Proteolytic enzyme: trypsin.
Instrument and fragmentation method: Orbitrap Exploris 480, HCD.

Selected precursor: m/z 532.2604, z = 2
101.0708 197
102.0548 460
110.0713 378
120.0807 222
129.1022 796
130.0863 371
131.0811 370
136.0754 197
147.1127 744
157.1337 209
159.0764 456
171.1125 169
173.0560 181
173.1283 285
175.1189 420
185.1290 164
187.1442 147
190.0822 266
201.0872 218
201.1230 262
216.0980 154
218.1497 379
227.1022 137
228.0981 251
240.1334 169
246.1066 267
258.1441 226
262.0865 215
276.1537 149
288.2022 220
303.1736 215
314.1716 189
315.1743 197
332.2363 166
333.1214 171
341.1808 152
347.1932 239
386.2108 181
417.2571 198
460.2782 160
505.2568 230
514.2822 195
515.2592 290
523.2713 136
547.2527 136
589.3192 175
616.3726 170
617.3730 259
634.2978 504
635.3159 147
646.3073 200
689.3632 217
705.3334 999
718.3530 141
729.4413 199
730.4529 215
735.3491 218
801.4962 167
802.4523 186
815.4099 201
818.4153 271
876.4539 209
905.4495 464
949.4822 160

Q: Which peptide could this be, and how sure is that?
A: SASLAEC(+57.02)LGR, strong

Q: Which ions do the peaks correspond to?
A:
- 705.33: y6
- 634.30: y5
- 905.45: y8
- 102.05: immonium E
- 159.08: b2
- 175.12: y1
- 131.08: a2
- 818.42: y7
- 246.11: b3
- 228.10: b3-H2O
- 505.26: y4
- 314.17: int LAE
- 341.18: b4-H2O
Probably mixed in: QM(+15.99)LHEIGREPTPEELAEK [z=4] - y1 147.11, y2 276.15, y3 347.19, y4 460.28, y5 589.32, y7 815.41